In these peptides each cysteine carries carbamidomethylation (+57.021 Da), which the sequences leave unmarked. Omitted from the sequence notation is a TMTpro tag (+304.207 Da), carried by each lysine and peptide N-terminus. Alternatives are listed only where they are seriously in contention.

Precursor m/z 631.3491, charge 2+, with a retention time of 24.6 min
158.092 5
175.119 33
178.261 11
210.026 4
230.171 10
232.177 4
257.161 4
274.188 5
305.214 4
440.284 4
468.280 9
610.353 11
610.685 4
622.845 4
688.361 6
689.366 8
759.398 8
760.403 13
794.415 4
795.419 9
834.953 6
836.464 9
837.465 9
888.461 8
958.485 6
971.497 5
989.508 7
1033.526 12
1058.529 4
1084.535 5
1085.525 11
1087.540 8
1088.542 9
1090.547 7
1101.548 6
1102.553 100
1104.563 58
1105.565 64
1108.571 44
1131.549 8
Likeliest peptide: YYGAQTVR
Confidence: very strong, 99%
Competing matches: none
Chemical formula: C51[13C]7H89N13[15N]2O16
Monoisotopic mass: 1260.6787 Da
Precursor error: +3.9 ppm
Share of listed intensity explained: 15%
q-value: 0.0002
Protein's organism: Mus musculus
Observed mass: 1260.684 Da
Order taken from the database: Y2-G3, Q5-T6
Fragment assignments: 158.092 is y1-NH3; 175.119 is y1; 257.161 is y2-NH3; 274.188 is y2; 305.214 is tag ion; 440.284 is a1; 468.280 is b1; 688.361 is b3; 759.398 is b4; 794.415 is y7

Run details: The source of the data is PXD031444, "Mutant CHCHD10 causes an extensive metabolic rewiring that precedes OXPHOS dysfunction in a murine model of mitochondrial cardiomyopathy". Origin (species): Mus musculus. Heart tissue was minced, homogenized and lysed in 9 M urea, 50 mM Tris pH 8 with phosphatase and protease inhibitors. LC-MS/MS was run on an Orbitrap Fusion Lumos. Experimental condition: material: heart. Digestion: trypsin. Instrument: Orbitrap Fusion Lumos; fragmentation: HCD.